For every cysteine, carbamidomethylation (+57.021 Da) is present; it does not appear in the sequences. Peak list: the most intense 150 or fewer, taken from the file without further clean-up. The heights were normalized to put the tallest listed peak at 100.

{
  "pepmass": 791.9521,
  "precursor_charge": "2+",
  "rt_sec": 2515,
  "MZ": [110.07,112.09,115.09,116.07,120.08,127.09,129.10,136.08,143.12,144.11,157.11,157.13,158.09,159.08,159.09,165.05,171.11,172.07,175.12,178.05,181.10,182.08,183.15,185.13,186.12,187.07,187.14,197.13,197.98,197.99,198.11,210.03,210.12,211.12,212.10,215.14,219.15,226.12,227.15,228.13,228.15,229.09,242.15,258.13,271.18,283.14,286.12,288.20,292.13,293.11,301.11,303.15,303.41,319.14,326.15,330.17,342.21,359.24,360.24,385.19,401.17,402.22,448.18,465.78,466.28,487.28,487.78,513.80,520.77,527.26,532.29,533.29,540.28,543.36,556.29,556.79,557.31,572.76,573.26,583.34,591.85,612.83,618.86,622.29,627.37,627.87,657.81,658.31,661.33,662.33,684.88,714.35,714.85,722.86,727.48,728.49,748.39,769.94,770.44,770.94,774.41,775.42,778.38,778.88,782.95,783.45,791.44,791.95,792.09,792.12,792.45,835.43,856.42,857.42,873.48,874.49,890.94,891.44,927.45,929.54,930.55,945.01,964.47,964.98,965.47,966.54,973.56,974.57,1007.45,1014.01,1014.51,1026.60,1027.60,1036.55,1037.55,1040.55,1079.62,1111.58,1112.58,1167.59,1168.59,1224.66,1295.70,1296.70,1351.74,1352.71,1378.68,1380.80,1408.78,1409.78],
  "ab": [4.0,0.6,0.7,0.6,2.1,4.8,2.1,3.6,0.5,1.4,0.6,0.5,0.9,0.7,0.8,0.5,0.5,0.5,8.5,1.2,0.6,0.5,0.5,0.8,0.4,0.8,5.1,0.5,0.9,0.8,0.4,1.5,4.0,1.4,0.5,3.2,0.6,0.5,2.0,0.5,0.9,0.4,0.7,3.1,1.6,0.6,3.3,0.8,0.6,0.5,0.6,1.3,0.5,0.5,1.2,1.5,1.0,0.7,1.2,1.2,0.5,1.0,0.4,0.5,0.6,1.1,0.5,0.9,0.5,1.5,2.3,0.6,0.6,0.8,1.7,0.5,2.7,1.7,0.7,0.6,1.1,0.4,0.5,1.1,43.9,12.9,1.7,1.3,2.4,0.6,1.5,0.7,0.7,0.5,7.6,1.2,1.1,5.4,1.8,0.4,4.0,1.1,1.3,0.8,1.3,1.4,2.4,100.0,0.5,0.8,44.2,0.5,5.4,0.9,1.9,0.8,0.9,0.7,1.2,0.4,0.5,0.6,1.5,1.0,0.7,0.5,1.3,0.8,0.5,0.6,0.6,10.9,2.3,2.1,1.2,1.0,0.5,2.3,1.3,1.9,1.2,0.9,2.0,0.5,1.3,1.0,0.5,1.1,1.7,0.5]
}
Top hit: TIDARPSDAIALALR, 99%
Mods: none; Calculated mass: 1581.8839 Da; Error: +3.7 ppm; Neutral mass: 1581.890 Da; Residues whose order the peaks leave open: T1-I2, S7-D8
Annotation: 112.09 is Imm-R-NH3, 157.11 is y1-H2O, 157.13 is internal AI-CO, 158.09 is y1-NH3, 159.08 is internal DA-CO, 175.12 is y1, 185.13 is internal AI, 187.07 is internal DA, 187.14 is a2, 197.13 is b2-H2O, 215.14 is b2, 228.15 is internal AR, 271.18 is y2-NH3, 288.20 is y2, 330.17 is b3, 342.21 is y3-NH3, 359.24 is y3, 513.80 is y10^2, 520.77 is b10^2, 540.28 is b5-NH3, 543.36 is y5, 556.29 is b11^2, 556.79 is b11^2 13C, 557.31 is b5, 583.34 is y11-NH3^2, 591.85 is y11^2, 612.83 is b12^2, 618.86 is y12-NH3^2, 627.37 is y12^2, 627.87 is y12^2 13C, 684.88 is y13^2, 727.48 is y7, 728.49 is y7 13C, 782.95 is p-H2O^2, 791.95 is p^2, 792.45 is p^2 13C, 856.42 is b8, 857.42 is b8 13C, 927.45 is b9, 929.54 is y9, 930.55 is y9 13C, 1026.60 is y10, 1027.60 is y10 13C, 1040.55 is b10, 1111.58 is b11, 1112.58 is b11 13C, 1224.66 is b12, 1295.70 is b13, 1296.70 is b13 13C, 1351.74 is y13-NH3, 1408.78 is b14, 1409.78 is b14 13C

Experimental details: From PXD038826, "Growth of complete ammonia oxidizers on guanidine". This sample is of Candidatus Nitrospira inopinata origin. Proteolytic enzyme: trypsin. Instrument = Q Exactive HF; fragmentation = HCD.